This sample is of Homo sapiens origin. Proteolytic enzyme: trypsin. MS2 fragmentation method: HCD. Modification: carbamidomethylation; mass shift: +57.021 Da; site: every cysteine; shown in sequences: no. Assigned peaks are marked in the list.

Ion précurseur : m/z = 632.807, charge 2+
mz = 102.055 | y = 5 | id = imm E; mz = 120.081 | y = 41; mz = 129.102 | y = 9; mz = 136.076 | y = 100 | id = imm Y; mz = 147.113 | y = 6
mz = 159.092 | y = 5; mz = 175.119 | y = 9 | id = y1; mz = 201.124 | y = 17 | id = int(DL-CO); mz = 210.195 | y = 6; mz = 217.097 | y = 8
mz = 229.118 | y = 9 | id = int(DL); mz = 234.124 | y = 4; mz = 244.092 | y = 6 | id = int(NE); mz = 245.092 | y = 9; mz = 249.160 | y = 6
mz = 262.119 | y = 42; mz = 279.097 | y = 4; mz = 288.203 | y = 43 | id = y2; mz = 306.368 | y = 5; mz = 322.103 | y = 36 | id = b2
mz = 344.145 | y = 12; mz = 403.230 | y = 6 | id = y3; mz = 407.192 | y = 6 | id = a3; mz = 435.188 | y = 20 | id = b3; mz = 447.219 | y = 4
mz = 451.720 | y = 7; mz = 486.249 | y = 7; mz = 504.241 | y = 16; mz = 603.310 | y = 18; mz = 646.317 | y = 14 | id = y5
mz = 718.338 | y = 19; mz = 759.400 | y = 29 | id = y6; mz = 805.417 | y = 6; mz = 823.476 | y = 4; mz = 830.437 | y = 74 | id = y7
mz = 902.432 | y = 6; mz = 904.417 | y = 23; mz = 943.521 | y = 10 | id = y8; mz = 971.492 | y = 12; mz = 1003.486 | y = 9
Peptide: [+43.0058]-DYIALNEDLR (moderate, 80%); or [+43.0058]-DYLALNEDLR (very low, 5%)
Measured neutral mass: 1263.599 Da